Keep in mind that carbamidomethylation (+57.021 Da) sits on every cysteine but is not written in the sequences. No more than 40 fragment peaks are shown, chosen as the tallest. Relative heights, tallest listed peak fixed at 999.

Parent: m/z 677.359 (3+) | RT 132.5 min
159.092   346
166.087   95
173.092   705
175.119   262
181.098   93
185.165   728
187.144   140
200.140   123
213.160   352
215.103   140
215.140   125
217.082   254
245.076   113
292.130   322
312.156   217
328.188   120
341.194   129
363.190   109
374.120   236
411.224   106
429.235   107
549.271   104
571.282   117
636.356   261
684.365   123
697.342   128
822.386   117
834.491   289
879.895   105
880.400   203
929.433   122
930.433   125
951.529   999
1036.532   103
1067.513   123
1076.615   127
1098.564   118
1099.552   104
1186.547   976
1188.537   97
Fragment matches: [(341.194, "y3 +HGK"), (571.282, "y5 +TE"), (684.365, "y6 +L"), (951.529, "y9 +PGI"), (1098.564, "y10 +M[+15.9949]"), (213.160, "b2 +IV"), (328.188, "b3 +D"), (429.235, "b4 +T"), (411.224, "b4-H2O"), (185.165, "a2")]
Hits:
1) IVDTIYQVM[+15.9949]PGILTEHGK	highly likely
Explained intensity: 32% | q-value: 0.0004 | Neutral mass: 2029.055 Da

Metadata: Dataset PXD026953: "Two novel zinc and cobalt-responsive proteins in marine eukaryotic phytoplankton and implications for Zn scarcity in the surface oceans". Log-phase biomass pooled from duplicate cultures; SDS/HEPES lysis, DTT/iodoacetamide, magnetic bead (SP3-like) cleanup, overnight trypsin digestion; reverse-phase LC-MS/MS on a Q Exactive, technical triplicate injections, spectral counting. Sample details: organism: Thalassiosira pseudonana; strain: CCMP1335; material: whole cells; treatment: cobalt added (no zinc); time: log phase; medium: EDTA-buffered trace metal seawater medium. Cleavage enzyme: trypsin. The spectra were recorded on Q Exactive.